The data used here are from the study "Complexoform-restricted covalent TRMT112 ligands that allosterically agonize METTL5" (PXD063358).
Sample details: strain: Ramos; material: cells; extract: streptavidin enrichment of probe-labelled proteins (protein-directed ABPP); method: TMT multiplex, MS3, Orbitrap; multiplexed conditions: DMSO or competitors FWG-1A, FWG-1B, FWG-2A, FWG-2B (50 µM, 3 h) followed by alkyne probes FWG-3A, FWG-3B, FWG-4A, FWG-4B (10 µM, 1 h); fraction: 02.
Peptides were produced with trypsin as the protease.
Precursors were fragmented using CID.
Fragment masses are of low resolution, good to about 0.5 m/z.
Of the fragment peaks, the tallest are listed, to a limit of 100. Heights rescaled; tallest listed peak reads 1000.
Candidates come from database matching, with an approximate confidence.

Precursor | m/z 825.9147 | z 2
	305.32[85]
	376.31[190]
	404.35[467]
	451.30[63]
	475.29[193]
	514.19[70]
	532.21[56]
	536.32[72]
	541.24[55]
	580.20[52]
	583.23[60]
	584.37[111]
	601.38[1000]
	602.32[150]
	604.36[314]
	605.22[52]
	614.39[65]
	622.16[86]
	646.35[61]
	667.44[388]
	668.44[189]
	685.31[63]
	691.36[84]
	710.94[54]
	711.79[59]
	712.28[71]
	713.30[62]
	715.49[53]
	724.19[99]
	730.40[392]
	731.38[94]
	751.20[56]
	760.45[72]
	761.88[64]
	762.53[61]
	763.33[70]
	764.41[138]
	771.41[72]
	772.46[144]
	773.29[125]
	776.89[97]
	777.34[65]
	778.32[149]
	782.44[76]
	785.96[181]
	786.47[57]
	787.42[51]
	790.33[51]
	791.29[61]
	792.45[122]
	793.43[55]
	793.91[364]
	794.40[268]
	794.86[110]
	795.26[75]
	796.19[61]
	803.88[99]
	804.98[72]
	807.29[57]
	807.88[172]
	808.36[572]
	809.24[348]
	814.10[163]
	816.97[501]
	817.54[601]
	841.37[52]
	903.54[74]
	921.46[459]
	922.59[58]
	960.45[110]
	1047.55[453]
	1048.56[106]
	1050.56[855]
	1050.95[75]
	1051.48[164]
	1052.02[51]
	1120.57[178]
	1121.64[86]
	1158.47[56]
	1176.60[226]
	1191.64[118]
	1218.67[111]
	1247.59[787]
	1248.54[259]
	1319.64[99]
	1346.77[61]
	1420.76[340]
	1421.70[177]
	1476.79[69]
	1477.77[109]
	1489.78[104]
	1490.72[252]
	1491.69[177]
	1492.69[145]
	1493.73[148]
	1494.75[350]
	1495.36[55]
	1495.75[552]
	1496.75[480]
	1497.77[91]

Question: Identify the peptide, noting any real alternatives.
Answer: (+304.21)-VAESTEEPAGSNR
Match confidence: 99%

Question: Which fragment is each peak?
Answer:
601.38	y6
730.40	y7
960.45	y9
1047.55	y10
1176.60	y11
1247.59	y12
404.35	b1
475.29	b2
604.36	b3
691.36	b4
792.45	b5
921.46	b6
1050.56	b7
1218.67	b9
1476.79	b12
584.37	y6-NH3
841.37	y8-H2O
1158.47	y11-H2O
903.54	b6-H2O
764.41	a5
376.31	a1 or y3
816.97	precursor-H2O(2+)
602.32	y6 iso1
605.22	b3 iso1
731.38	y7 iso1
793.43	b5 iso1
922.59	b6 iso1
1048.56	y10 iso1
1248.54	y12 iso1

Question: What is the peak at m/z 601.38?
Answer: Peak at m/z 601.38, assigned y6: the last 6 residues (PAGSNR), charge 1+.

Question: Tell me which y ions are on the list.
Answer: y6, y7, y9, y10, y11 and y12.

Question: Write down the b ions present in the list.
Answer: b1, b2, b3, b4, b5, b6, b7, b9 and b12.